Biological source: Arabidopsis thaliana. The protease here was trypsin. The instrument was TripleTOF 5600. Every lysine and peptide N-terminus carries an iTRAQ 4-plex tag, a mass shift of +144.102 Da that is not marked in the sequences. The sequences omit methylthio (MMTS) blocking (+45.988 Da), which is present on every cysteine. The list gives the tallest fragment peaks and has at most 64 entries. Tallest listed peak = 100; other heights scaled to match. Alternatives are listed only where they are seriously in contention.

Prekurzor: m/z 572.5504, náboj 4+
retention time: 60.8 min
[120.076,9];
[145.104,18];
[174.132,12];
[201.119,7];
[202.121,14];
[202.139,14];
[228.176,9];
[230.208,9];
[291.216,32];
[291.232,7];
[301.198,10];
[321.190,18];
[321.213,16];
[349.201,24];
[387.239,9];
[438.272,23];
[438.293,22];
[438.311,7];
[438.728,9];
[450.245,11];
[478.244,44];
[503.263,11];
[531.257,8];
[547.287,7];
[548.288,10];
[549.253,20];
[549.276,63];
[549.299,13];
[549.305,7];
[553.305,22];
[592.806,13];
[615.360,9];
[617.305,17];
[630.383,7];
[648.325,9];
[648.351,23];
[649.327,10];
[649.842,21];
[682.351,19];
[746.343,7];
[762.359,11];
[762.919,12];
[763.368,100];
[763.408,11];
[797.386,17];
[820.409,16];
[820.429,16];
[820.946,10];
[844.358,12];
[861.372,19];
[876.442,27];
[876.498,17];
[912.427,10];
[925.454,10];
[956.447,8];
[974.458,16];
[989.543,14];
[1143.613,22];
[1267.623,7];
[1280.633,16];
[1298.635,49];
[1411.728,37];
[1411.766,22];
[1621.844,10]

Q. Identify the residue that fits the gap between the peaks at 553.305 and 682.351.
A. The peaks are 129.046 apart, matching glutamate (E) with residue mass 129.043.

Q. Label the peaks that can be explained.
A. {"y1+ +K": 291.216, "y3+ +DF": 553.305, "y4+ +E": 682.351, "y5+ +D": 797.386, "y7++ +KD": 592.806, "y8+ +N": 1298.635, "y9+ +L": 1411.728, "y10++ +L": 762.919, "y11++ +D": 820.429, "y11+++": 547.287, "b2+ +GF": 349.201, "b3+ +E": 478.244, "b4+ +A": 549.276, "b5+ +V": 648.351, "b6+ +D": 763.368, "b7+ +L": 876.442, "b8+ +L": 989.543, "b14++": 925.454, "y8-H2O+": 1280.633, "y11-H2O+": 1621.844, "a3+": 450.245, "int(KDD)": 503.263, "int(LNKD)": 615.360, "int(NKDD)": 617.305}

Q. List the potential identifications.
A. GFEAVDLLNKDDEDFK
Estimated confidence: 0.99

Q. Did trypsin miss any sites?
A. 1 found, after K10.

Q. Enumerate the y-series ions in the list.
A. y1, y3, y4, y5, y7, y8, y9, y10 and y11.

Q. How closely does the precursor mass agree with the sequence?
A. Compared with the calculated m/z (572.5509), the error amounts to -0.9 ppm.

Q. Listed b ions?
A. b2, b3, b4, b5, b6, b7, b8 and b14.